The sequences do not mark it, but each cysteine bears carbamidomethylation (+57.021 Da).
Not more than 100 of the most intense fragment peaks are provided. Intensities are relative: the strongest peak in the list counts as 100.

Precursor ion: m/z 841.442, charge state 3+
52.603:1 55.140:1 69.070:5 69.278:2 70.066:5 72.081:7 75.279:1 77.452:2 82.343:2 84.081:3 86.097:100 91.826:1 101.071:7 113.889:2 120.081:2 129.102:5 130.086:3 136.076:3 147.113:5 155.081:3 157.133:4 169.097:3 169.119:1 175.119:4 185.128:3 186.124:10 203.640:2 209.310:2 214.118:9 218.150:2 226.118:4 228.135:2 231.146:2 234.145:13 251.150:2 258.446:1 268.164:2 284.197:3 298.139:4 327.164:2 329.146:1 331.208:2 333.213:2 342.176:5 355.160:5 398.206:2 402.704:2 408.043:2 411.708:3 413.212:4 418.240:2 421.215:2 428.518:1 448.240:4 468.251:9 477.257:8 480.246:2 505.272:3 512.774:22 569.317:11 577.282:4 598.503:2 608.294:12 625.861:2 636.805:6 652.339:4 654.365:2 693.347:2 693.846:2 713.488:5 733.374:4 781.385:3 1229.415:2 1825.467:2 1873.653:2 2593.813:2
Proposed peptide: HLSSLNTSIAIIGPAEGQGVEDVSK (confident, 99%)
PTMs: none; Chemical formula: C108H180N30O39; Monoisotopic mass: 2521.3024 Da; Explained intensity: 74%; Bond coverage: 13 of 24; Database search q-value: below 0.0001; Taxon: Cryptococcus neoformans
Explained peaks: 147.113: y1 +K, 234.145: y2 +S, 333.213: y3 +V, 448.240: y4 +D, 577.282: y5 +E, 733.374: y7 +GV, 608.294: y12^2+, 636.805: y13^2+ +G, 693.347: y14^2+ +I, 251.150: b2 +HL, 652.339: b6, 477.257: b9^2+ +TSI, 512.774: b10^2+ +A, 569.317: b11^2+ +I, 625.861: b12^2+ +I, 654.365: b13^2+ +G, 129.102: y1-18, 130.086: y1-17, 411.708: b8-18^2+, 468.251: b9-18^2+, 155.081: internal GP, 157.133: internal IA-28, 169.097: internal PA, 185.128: internal IA, 226.118: internal GPA, 228.135: internal LN, 268.164: internal IGP, 284.197: internal IIG, 298.139: internal PAE, 342.176: internal GQGV, 355.160: internal GPAE, 70.066: imm(P), 72.081: imm(V), 84.081: imm(K-17), 86.097: imm(L/I), 101.071: imm(Q), 693.846: y14^2+ 13C

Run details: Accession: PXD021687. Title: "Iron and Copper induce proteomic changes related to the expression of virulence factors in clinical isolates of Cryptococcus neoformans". Organism of origin: Cryptococcus neoformans VNI. Sample conditions: strain: clinical isolate 2807 (VNI); material: cytoplasmic protein extract of yeast cells; medium: minimal medium. Proteins were proteolysed with trypsin. The measurements were made on Q Exactive HF.